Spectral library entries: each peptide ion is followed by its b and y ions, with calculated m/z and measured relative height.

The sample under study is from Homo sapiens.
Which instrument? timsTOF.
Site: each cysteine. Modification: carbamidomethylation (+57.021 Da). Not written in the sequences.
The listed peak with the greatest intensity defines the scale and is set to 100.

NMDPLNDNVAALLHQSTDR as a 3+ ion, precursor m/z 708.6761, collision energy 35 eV
939.969,"100" y17^2
882.455,"65" y16^2
720.365,"47" y13^2
571.254,"40" b5
662.852,"36" y12^2
856.427,"35" y7
777.387,"33" y14^2
556.296,"32" y10^2
1111.585,"27" y10
969.511,"26" y8
1040.548,"26" y9
361.118,"24" b3
1324.697,"24" y12
833.929,"22" y15^2
606.284,"22" y5
605.831,"20" y11^2
391.194,"17" y3
1084.473,"17" b10
914.367,"15" b8
743.343,"11" y6
1210.654,"9" y11

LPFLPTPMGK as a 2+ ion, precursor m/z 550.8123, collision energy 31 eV
630.328,"100" y6
432.228,"53" y4
358.213,"27" b3
890.480,"26" y8
669.397,"19" b6
471.297,"19" b4
533.275,"18" y5
743.412,"16" y7
568.349,"12" b5
987.533,"11" y9

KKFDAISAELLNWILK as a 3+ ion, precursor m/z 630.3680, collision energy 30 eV
790.446,"100" b7
590.330,"91" b5
559.360,"90" y4
786.487,"86" y6
861.483,"77" b8
673.403,"65" y5
373.281,"61" y3
1099.651,"59" y9
990.525,"56" b9
815.454,"44" b14^2
816.953,"20" y14^2
1028.614,"10" y8

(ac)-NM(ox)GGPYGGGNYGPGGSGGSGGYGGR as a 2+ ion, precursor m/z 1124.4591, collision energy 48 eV
678.255,"100" b6
418.139,"82" b4
452.225,"78" y4
710.322,"78" y8
792.298,"69" b8
767.343,"60" y9
1285.556,"55" y15
515.192,"52" b5
1126.426,"49" b11
1456.620,"45" y17
1122.492,"42" y14
1065.471,"39" y13
653.300,"38" y7
963.362,"36" b10

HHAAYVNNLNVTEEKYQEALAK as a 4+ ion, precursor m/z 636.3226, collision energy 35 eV
346.162,"100" b3
417.199,"91" b4
580.263,"75" b5
761.891,"66" y13^2
818.433,"64" y14^2
397.191,"59" b7^2
604.812,"58" y10^2
822.436,"56" y7
704.870,"56" y12^2
659.372,"55" y6
218.150,"54" y2
454.212,"48" b8^2
932.476,"46" y16^2
1063.542,"41" y18^2
655.335,"40" y11^2
793.374,"40" b7
290.635,"39" b5^2
679.331,"35" b6
402.271,"31" y4
1309.663,"28" y11
950.531,"24" y8
331.234,"19" y3
907.417,"17" b8
1079.573,"14" y9

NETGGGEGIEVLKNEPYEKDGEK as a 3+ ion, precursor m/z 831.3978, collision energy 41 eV
895.962,"100" y15^2
483.232,"96" y8^2
1125.050,"96" y21^2
1080.508,"83" b20^2
448.204,"80" y4
459.183,"77" b5
345.140,"61" b3
965.457,"60" y8
812.894,"56" b16^2
839.420,"52" y14^2
725.365,"49" y12^2
1208.543,"46" y10
645.247,"45" b7
1074.526,"43" y20^2
1336.638,"34" y11
576.299,"32" y5
774.899,"31" y13^2
1046.016,"20" y19^2
1094.500,"18" y9

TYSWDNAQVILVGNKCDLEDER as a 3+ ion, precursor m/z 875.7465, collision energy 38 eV
667.804,"100" y11^2
986.991,"93" y17^2
929.970,"77" y16^2
352.150,"72" b3
724.346,"72" y12^2
538.230,"69" b4
265.118,"66" b2
767.299,"65" b6
618.270,"63" y10^2
661.315,"63" y5
1044.505,"63" y18^2
304.162,"59" y2
1137.545,"55" y19^2
1181.061,"54" y20^2
776.342,"50" y6
780.888,"45" y13^2
936.373,"45" y7
830.422,"45" y14^2
1065.464,"35" b9
653.257,"24" b5
894.451,"18" y15^2
1235.532,"18" y10
419.188,"8" y3

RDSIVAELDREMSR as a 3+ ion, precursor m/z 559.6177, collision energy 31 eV
703.359,"100" y12^2
678.335,"97" y5
760.872,"78" y13^2
359.167,"68" b3
999.511,"66" b9
642.831,"64" b11^2
472.251,"61" b4
393.191,"60" y3
603.301,"59" y10^2
642.357,"57" b6
339.671,"51" y5^2
571.320,"51" b5
453.727,"47" y7^2
751.867,"45" b13^2
771.400,"30" b7

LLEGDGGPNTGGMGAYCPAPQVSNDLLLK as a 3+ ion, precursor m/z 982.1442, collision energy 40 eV
563.827,"100" y10^2
647.872,"41" y12^2
727.887,"31" y13^2
938.968,"24" y17^2
802.467,"24" y7
356.218,"24" b3
715.435,"24" y6
1197.684,"21" y11
1256.558,"21" b14
853.405,"20" b9
373.281,"20" y3
967.479,"20" y18^2
1068.496,"20" b12
1454.767,"20" y13
601.392,"18" y5
809.419,"18" y14^2
1046.514,"18" y20^2
260.197,"18" y2
486.365,"18" y4
1294.737,"17" y12
528.266,"17" b5
585.288,"17" b6
901.535,"17" y8
1029.594,"15" y9
642.309,"14" b7
1490.658,"12" b16
954.453,"11" b10
1126.647,"9" y10
1199.536,"9" b13
1011.474,"8" b11
1327.595,"6" b15

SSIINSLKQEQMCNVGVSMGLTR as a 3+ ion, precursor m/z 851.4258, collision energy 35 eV
820.435,"100" y8
597.292,"55" y11^2
866.921,"39" b15^2
791.363,"38" y14^2
446.272,"37" y4
680.350,"37" b12^2
975.982,"35" y17^2
763.413,"34" y7
843.493,"33" b8
919.440,"32" y16^2
288.155,"31" b3
664.345,"31" y6
662.812,"30" y12^2
1324.617,"30" y12
1189.603,"28" y21^2
944.966,"27" b17^2
715.398,"27" b7
550.801,"26" b10^2
602.314,"26" b6
971.552,"26" b9
817.387,"25" b14^2
515.282,"23" b5
895.432,"22" b16^2
1189.579,"21" b22^2
1133.061,"20" y20^2
1228.653,"20" b11
577.313,"17" y5
919.503,"17" y9
1100.595,"10" b10
1076.519,"4" y19^2
1033.546,"4" y10